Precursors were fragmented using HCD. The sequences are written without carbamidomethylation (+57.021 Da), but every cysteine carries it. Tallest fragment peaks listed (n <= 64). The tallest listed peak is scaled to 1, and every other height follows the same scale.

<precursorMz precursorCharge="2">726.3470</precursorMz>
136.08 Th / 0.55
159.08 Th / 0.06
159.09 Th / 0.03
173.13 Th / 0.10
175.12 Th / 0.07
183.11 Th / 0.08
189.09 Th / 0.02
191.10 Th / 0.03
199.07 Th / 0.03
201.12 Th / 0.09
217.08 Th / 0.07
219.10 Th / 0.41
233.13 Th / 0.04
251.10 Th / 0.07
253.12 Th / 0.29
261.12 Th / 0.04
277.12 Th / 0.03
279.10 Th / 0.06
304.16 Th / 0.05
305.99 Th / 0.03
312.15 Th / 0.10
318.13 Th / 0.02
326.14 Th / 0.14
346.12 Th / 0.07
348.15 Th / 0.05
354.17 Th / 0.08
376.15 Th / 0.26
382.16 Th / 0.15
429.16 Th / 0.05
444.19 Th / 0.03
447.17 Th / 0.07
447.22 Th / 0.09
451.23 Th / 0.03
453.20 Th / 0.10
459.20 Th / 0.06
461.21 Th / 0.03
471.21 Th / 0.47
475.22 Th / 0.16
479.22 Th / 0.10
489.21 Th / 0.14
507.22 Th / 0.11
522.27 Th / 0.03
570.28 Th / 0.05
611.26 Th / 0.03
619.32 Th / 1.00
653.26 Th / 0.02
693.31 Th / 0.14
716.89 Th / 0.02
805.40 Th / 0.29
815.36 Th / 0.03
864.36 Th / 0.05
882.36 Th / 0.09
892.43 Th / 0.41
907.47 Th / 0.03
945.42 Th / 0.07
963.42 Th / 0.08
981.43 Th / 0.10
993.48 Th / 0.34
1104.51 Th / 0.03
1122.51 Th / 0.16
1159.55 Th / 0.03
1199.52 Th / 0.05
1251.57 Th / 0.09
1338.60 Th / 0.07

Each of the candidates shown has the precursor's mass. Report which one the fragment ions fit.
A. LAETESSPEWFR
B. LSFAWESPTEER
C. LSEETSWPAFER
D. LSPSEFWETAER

C = LSEETSWPAFER.

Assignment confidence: very high, 99%
Ion assignments: y5+ at 619.32, y7+ at 892.43, y8+ at 993.48, y6+ at 805.40, y9+ at 1122.51, b3-H2O+ at 312.15, a2+ at 173.13, y10+ at 1251.57, b2+ at 201.12, b2-H2O+ at 183.11, internal SEE at 346.12, y1+ at 175.12, internal SEET at 447.17, y11+ at 1338.60, b4+ at 459.20, internal AFE at 348.15, y2+ at 304.16, y9-H2O+ at 1104.51, W immonium at 159.09, y4+ at 522.27, y3+ at 451.23, b7-H2O+ at 815.36, internal ETS at 318.13